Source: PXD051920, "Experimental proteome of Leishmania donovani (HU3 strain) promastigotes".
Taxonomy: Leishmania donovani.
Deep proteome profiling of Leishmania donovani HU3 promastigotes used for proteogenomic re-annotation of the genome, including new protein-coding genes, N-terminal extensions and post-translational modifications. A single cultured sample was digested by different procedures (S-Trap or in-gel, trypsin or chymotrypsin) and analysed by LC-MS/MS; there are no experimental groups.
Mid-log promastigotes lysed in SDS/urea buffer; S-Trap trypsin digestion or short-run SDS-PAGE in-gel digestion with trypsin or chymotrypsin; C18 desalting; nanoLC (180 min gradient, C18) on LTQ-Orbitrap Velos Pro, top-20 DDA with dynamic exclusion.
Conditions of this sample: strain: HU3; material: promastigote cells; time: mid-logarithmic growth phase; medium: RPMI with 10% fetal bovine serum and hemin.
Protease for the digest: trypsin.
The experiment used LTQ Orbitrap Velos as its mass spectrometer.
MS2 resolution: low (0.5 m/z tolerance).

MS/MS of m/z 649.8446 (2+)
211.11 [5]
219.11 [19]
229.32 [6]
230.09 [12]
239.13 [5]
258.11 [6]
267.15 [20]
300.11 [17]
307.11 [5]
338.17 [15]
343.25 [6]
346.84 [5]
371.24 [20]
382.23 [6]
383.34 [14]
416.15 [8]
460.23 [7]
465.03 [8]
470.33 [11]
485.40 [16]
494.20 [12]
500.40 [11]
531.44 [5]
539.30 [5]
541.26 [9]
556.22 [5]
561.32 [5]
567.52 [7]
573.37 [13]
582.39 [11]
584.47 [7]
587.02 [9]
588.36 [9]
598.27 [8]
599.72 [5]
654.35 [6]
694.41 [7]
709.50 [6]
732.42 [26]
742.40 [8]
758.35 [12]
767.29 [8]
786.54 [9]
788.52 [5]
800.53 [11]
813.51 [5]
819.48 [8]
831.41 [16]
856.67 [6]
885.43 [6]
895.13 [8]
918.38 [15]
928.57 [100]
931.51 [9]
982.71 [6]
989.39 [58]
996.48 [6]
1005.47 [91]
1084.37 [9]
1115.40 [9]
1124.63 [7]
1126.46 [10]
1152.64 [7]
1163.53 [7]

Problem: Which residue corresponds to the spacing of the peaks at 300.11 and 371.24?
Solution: The difference is 71.13, which corresponds to alanine (A), residue mass 71.04.

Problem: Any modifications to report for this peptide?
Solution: No.

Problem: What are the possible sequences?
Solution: ALDAPVSGGDIGAR
ID confidence: 99%
Competing matches: -

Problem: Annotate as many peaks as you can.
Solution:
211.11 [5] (?)
219.11 [19] (?)
229.32 [6] (?)
230.09 [12] (?)
239.13 [5] (?)
258.11 [6] (?)
267.15 [20] (?)
300.11 [17] (b3)
307.11 [5] (?)
338.17 [15] (?)
343.25 [6] (a4)
346.84 [5] (?)
371.24 [20] (b4)
382.23 [6] (?)
383.34 [14] (?)
416.15 [8] (?)
460.23 [7] (?)
465.03 [8] (?)
470.33 [11] (?)
485.40 [16] (?)
494.20 [12] (?)
500.40 [11] (y11^2)
531.44 [5] (y5)
539.30 [5] (a6)
541.26 [9] (?)
556.22 [5] (?)
561.32 [5] (?)
567.52 [7] (?)
573.37 [13] (?)
582.39 [11] (?)
584.47 [7] (?)
587.02 [9] (?)
588.36 [9] (y6)
598.27 [8] (?)
599.72 [5] (?)
654.35 [6] (b7)
694.41 [7] (b8-NH3)
709.50 [6] (?)
732.42 [26] (y8)
742.40 [8] (?)
758.35 [12] (?)
767.29 [8] (?)
786.54 [9] (?)
788.52 [5] (?)
800.53 [11] (?)
813.51 [5] (y9-H2O)
819.48 [8] (?)
831.41 [16] (y9)
856.67 [6] (?)
885.43 [6] (?)
895.13 [8] (?)
918.38 [15] (?)
928.57 [100] (y10)
931.51 [9] (?)
982.71 [6] (?)
989.39 [58] (?)
996.48 [6] (b11)
1005.47 [91] (?)
1084.37 [9] (?)
1115.40 [9] (?)
1124.63 [7] (b13)
1126.46 [10] (?)
1152.64 [7] (?)
1163.53 [7] (?)

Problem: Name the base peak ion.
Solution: Peak at m/z 928.57, assigned y10: the last 10 residues (PVSGGDIGAR), charge 1+.

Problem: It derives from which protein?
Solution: NAD binding domain of 6-phosphogluconate dehydrogenase family protein (CGC21_34910, A0A504X9D8), residues 832 to 845; the same sequence is also encoded elsewhere (other genes: 2).